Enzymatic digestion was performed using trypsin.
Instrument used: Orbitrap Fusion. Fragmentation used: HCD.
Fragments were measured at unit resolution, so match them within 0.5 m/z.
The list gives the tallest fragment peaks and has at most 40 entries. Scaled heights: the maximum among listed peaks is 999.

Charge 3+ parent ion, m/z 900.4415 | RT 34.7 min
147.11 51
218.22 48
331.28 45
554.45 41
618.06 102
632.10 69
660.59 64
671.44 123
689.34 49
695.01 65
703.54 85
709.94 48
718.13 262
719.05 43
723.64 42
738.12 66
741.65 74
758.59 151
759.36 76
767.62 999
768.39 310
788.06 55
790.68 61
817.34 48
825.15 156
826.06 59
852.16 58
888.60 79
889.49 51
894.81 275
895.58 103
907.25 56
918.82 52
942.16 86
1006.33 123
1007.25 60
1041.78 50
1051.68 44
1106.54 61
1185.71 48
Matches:
1) RKAEEHISSSHGDVDYAQASAELAK (0.99)
Formula: C113H179N35O42
Calculated monoisotopic mass: 2698.2947 Da
Mass error: +3.0 ppm
Share of listed intensity explained: 68%
Residues the ladder does not order: R1-S10, S20-E22
Marked peaks: {"y(1)": 147.11, "y(2)": 218.22, "y(3)": 331.28, "y(6)": 618.06, "y(7)": 689.34, "y(8)": 817.34, "y(9)": 888.60, "y(10)": 1051.68, "y(15)^2+": 788.06, "b(11)^2+": 632.10, "b(12)^2+": 660.59, "b(13)^2+": 718.13, "b(14)^2+": 767.62, "b(15)^2+": 825.15, "b(17)^2+": 942.16, "b(18)^2+": 1006.33, "b(19)^2+": 1041.78, "b(14)-H2O^2+": 758.59, "y(7)-H2O or b(18)^3+": 671.44, "precursor-H2O^3+": 894.81, "y(9) 13C": 889.49}